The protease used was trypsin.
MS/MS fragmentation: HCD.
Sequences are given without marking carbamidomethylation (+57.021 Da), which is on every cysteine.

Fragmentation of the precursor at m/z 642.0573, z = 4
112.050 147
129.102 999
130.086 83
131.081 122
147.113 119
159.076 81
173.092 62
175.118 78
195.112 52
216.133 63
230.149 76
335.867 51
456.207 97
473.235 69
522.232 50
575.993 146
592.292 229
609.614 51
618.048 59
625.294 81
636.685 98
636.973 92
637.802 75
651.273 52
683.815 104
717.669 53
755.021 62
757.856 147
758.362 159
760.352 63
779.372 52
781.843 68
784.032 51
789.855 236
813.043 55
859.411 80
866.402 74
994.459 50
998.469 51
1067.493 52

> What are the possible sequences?
* KSAEGPSTTKPDDKEQSKEM(ox)NNK (near certain)

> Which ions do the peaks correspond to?
147.113 y1+, 131.081 y2++, 522.232 y4+, 651.273 y5+, 779.372 y6+, 866.402 y7+, 994.459 y8+, 683.815 y11++, 789.855 y13++, 636.973 y16+++, 998.469 y17++, 760.352 y20+++, 784.032 y21+++, 813.043 y22+++, 216.133 b2+, 473.235 b5+, 758.362 b8+, 859.411 b9+, 129.102 y1-H2O+, 130.086 y1-NH3+, 757.856 y13-CH4SO++, 637.802 precursor-NH3++++, 159.076 internal SA, 230.149 internal TK, 456.207 internal KPDD

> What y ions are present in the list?
y1, y2, y4, y5, y6, y7, y8, y11, y13, y16, y17, y20, y21 and y22.

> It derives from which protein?
Microtubule-associated protein 6 (MAP6, Q96JE9), residues 411 to 433.

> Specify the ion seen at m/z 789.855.
That's y13++ at m/z 789.855, in other words the last 13 residues (PDDKEQSKEMNNK), charge 2+.

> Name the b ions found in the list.
b2, b5, b8 and b9.